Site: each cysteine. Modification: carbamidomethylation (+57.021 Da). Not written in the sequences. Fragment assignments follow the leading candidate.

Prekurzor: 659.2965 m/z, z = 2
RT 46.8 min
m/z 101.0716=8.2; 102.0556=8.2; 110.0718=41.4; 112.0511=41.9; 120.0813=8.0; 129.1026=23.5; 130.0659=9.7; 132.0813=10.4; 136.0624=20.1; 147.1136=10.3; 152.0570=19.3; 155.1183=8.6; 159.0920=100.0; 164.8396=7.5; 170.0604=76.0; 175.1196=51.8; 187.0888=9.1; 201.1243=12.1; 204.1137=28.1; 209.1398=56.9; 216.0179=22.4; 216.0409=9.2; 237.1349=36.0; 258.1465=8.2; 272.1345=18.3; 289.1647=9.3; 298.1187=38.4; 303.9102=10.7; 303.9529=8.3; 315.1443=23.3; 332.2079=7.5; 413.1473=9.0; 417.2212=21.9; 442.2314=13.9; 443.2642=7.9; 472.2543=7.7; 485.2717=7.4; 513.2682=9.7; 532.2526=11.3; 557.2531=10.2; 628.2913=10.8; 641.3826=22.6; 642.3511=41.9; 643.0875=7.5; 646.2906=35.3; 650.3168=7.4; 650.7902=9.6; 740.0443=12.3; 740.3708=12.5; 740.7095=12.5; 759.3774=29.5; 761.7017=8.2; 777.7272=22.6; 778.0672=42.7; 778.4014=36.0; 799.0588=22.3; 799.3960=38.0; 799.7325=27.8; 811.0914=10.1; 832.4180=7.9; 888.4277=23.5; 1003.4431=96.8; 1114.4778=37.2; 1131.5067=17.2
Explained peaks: 101.0716 is immonium Q; 102.0556 is immonium E; 159.0920 is immonium W; 175.1196 is y1; 272.1345 is y2-NH3; 289.1647 is y2; 298.1187 is b2-NH3; 315.1443 is b2; 413.1473 is b3-NH3; 417.2212 is y3; 532.2526 is y4; 557.2531 is y9-H2O^2; 628.2913 is y5-H2O; 646.2906 is y5; 650.7902 is p-NH3^2; 759.3774 is y6; 888.4277 is y7; 1003.4431 is y8; 1114.4778 is y9-NH3; 1131.5067 is y9
Top candidate: WQDELNDQNR [very high]
Modified residues: none
Calculated monoisotopic mass: 1316.5745 Da
Error: +3.0 ppm
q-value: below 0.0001
Organism: Mus musculus
Observed mass: 1316.578 Da

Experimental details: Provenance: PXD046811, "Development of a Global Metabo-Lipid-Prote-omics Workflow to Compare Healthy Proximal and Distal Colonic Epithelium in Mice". The origin of the sample is Mus musculus. Experimental condition: genotype: wild type; health: healthy. Protease: trypsin. Spectra from Q Exactive HF-X, fragmentation method HCD.